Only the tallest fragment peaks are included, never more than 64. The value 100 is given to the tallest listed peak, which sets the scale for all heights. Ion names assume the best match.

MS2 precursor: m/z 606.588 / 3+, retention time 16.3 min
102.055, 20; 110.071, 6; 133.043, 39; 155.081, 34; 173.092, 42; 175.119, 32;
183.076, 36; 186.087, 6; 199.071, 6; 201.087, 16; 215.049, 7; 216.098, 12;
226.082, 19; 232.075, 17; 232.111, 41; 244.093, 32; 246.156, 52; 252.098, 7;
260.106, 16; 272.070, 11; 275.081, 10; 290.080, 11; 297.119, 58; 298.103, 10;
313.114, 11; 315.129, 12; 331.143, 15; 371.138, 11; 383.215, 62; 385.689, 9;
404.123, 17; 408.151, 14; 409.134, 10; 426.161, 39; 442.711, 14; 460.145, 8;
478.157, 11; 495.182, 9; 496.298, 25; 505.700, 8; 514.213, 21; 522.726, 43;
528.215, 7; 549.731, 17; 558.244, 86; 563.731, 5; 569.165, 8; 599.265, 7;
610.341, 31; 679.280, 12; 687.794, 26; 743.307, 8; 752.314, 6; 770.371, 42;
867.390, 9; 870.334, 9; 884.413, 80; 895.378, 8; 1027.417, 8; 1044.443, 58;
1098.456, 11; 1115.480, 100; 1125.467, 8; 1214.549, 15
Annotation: 102.055 (a1) | 110.071 (immonium H) | 133.043 (immonium C(cam)) | 173.092 (a2) | 175.119 (y1) | 183.076 (b2-18) | 186.087 (internal-AN) | 201.087 (b2) | 216.098 (internal-NE-28) | 226.082 (internal-NE-18) | 232.075 (internal-AC(cam)) | 232.111 (internal-C(cam)V-28) | 244.093 (internal-NE) | 246.156 (y2) | 260.106 (internal-C(cam)V) | 272.070 (internal-EC(cam)-18) | 275.081 (internal-C(cam)N) | 290.080 (internal-EC(cam)) | 297.119 (b3-18) | 298.103 (b3-17) | 315.129 (b3) | 331.143 (internal-C(cam)VA) | 383.215 (y3) | 385.689 (y6^2+) | 404.123 (internal-NEC(cam)) | 426.161 (b4-18) | 442.711 (y7^2+) | 496.298 (y4) | 514.213 (y8-17^2+) | 522.726 (y8^2+) | 549.731 (y9-17^2+) | 558.244 (y9^2+) | 599.265 (y10-17^2+) | 610.341 (y5) | 679.280 (y11-17^2+) | 687.794 (y11^2+) | 743.307 (y12-18^2+) | 752.314 (y12^2+) | 770.371 (y6) | 867.390 (y7-17) | 884.413 (y7) | 1027.417 (y8-17) | 1044.443 (y8) | 1098.456 (y9-17) | 1115.480 (y9) | 1214.549 (y10)
First choice: EANEC(cam)VAC(cam)NC(cam)NLHAR
Confidence: 0.99
Alternative assignments: none close
PTMs: carbamidomethylation on C5, carbamidomethylation on C8 and carbamidomethylation on C10 | Theoretical neutral mass: 1816.7403 Da | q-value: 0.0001 | Measured neutral mass: 1816.742 Da | Order taken from the database: E1-A2

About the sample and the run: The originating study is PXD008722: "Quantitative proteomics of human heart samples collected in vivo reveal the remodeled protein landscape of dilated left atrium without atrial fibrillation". The specimen is from Homo sapiens. Experimental condition: material: right atrium biopsy; clinical group: mitral valve regurgitation; fraction: 2. Proteolytic enzyme: trypsin. Tandem mass spectra were obtained on Q Exactive by means of HCD fragmentation.